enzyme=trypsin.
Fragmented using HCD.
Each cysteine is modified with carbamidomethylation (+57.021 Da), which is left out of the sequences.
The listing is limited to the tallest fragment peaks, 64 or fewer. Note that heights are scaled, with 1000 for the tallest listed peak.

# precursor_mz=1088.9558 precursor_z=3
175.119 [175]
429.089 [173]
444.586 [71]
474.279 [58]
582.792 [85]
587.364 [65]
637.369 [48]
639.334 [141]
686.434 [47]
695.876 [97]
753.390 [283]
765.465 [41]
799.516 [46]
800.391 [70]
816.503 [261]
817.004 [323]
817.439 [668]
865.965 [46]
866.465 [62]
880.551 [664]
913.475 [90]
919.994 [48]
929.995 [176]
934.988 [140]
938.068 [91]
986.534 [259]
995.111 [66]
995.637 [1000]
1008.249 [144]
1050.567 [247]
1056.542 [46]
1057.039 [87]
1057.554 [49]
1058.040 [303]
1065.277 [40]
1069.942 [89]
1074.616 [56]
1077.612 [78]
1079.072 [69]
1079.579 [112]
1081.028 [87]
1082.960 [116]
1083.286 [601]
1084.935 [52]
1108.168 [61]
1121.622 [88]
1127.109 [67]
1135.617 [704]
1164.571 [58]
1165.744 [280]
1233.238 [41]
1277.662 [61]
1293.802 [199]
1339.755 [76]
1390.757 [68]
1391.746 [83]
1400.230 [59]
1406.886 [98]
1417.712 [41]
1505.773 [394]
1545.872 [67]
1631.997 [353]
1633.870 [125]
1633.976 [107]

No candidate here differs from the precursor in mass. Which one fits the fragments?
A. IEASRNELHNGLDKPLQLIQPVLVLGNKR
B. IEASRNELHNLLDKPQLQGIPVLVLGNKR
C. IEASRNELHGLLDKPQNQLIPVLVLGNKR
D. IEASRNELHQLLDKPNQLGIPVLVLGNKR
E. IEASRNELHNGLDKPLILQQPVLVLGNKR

Answer: B
Counting the matched b and y ions gives 15 for A, 35 for B, 14 for C, 18 for D and 15 for E.

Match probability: 99%
Identified fragments: 175.119: y1 | 474.279: y4 | 587.364: y5 | 686.434: y6 | 799.516: y7 | 995.637: y9 | 1165.744: y11 | 1293.802: y12 | 1406.886: y13 | 1631.997: y15 | 816.503: y15^2 | 880.551: y16^2 | 938.068: y17^2 | 1108.168: y20^2 | 1233.238: y22^2 | 1008.249: y27^3 | 800.391: b7 | 913.475: b8 | 1164.571: b10 | 582.792: b10^2 | 1277.662: b11 | 639.334: b11^2 | 1390.757: b12 | 695.876: b12^2 | 1505.773: b13 | 753.390: b13^2 | 1633.870: b14 | 817.439: b14^2 | 865.965: b15^2 | 929.995: b16^2 | 986.534: b17^2 | 1050.567: b18^2 | 1079.072: b19^2 | 1135.617: b20^2 | 1339.755: b24^2 | 1545.872: b28^2 | 1127.109: b20-NH3^2 | 1082.960: precursor-H2O^3 | 1083.286: precursor-NH3^3 | 637.369: PQLQGI internal | 817.004: y15^2+i | 866.465: b15^2+i | 1079.579: b19^2+i